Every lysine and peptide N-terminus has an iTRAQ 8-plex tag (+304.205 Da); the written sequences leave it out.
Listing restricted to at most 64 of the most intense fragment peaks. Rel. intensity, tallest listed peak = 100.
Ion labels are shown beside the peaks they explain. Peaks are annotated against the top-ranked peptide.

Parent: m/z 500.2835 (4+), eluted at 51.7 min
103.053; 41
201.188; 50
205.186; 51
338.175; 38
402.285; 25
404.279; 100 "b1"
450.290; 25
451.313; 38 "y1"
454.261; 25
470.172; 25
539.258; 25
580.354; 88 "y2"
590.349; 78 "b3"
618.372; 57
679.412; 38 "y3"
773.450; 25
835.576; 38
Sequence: VADFLGPEWVEK
Confidence: fairly confident
Modifications: only the fixed ones | Mass error: -1.7 ppm | Explained intensity: 45% | Taxon: Thermococcus eurythermalis | Observed mass: 1997.105 Da

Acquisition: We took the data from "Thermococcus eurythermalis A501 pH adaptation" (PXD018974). The sample is from Thermococcus eurythermalis. The proteome of the piezophilic hyperthermophilic archaeon Thermococcus eurythermalis A501 was profiled to study cross-stress adaptation. This dataset covers pH adaptation: cells grown at low pH (pH 4) or high pH (pH 9), compared with optimal conditions (85°C, pH 7, 2.3% NaCl), with four replicate cultures per condition quantified by 8-plex iTRAQ. Recorded for this sample: strain: A501; material: cells; medium: Thermococcales rich medium; time: mid-exponential phase; mixed conditions: pH 4, pH 7 (control), pH 9; genome: CP008887-CP008888. The digest was prepared with trypsin. The mass spectrometer used for acquisition was TripleTOF 5600.